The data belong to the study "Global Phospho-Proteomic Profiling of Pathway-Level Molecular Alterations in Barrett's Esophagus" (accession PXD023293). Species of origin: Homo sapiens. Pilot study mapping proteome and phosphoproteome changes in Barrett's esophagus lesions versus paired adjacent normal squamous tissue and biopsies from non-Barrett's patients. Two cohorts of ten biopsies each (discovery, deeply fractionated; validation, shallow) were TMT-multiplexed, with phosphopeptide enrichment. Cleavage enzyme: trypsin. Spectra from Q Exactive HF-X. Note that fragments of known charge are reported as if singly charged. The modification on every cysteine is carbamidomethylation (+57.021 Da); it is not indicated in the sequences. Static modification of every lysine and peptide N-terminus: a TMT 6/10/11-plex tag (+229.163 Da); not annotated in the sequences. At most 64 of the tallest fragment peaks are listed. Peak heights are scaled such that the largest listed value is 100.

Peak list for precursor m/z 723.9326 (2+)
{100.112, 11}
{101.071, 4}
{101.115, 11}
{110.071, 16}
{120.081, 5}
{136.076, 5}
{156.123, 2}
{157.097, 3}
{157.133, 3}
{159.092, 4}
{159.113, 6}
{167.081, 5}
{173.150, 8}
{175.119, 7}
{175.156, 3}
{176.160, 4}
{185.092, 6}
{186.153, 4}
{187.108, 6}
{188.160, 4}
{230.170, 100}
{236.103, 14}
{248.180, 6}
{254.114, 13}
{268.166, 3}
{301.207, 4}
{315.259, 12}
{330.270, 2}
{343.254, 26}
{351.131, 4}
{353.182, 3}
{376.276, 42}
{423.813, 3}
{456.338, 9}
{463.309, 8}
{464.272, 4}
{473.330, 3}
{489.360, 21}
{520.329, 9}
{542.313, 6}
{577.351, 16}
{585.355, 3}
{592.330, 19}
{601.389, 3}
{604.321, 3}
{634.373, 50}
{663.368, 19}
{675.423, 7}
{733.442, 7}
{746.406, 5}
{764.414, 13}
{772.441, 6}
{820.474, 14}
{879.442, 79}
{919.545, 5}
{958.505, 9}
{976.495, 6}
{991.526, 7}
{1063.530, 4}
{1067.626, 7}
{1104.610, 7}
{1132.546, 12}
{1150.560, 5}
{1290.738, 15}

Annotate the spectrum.
| m/z | ion |
|---|---|
| 230.17 | cleaved tag |
| 315.26 | a1 |
| 343.25 | b1 |
| 376.28 | y1 |
| 456.34 | b2 |
| 489.36 | y2 |
| 675.42 | y4 |
| 772.44 | b6 |
| 958.51 | b8 |
| 991.53 | y8 |
| 1104.61 | y9 |

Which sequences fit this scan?
IIGGSDADIK
Estimated confidence: 0.99